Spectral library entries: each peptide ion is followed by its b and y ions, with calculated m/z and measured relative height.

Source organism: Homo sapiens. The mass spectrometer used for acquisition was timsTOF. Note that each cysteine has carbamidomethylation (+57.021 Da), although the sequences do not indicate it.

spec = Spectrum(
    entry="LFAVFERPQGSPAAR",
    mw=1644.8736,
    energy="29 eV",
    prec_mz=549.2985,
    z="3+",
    mz=np.array([261.160, 332.197, 343.683, 431.265, 470.260, 534.781, 608.315, 657.849, 686.358, 693.368, 707.376, 766.902, 783.411, 863.477]),
    abundance=np.array([12, 13, 22, 15, 24, 12, 58, 24, 22, 100, 24, 26, 15, 17]),
    annotation=["b2", "b3", "y7^2", "b4", "y9^2", "y10^2", "y11^2", "y12^2", "y7", "y13^2", "b6", "y14^2", "y8", "b7"]
)

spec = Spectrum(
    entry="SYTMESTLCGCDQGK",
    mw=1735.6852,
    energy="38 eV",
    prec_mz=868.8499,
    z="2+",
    mz=np.array([204.134, 251.103, 352.150, 447.220, 483.191, 607.250, 612.233, 664.272, 699.265, 800.313, 824.303, 913.397, 937.387, 1038.434, 1073.428, 1125.466, 1130.449, 1254.509, 1290.480, 1385.549, 1486.597, 1533.565, 1590.587]),
    abundance=np.array([69, 43, 53, 52, 37, 41, 60, 69, 39, 33, 100, 44, 67, 20, 65, 36, 19, 29, 58, 22, 33, 45, 27]),
    annotation=["y2", "b2", "b3", "y4", "b4", "y5", "b5", "y6", "b6", "b7", "y7", "b8", "y8", "y9", "b9", "y10", "b10", "y11", "b11", "y12", "y13", "b13", "b14"]
)

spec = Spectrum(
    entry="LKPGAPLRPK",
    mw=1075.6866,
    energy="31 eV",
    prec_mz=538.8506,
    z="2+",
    mz=np.array([242.186, 400.267, 467.298, 513.351, 564.350, 610.404, 677.434, 681.441, 738.462, 835.515]),
    abundance=np.array([9, 6, 6, 6, 5, 47, 6, 14, 17, 100]),
    annotation=["b2", "y3", "b5", "y4", "b6", "y5", "b7", "y6", "y7", "y8"]
)

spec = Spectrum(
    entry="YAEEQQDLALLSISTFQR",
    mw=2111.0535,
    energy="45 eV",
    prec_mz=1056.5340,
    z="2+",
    mz=np.array([303.178, 364.150, 450.246, 493.193, 551.294, 621.251, 638.326, 749.310, 751.410, 838.442, 864.337, 951.526, 977.421, 1048.458, 1064.610, 1135.647, 1161.542, 1248.731, 1274.626, 1361.658, 1363.758, 1474.742, 1491.817, 1619.875]),
    abundance=np.array([51, 47, 56, 44, 74, 21, 100, 30, 21, 75, 60, 37, 75, 21, 39, 24, 43, 11, 42, 23, 33, 17, 12, 19]),
    annotation=["y2", "b3", "y3", "b4", "y4", "b5", "y5", "b6", "y6", "y7", "b7", "y8", "b8", "b9", "y9", "y10", "b10", "y11", "b11", "b12", "y12", "b13", "y13", "y14"]
)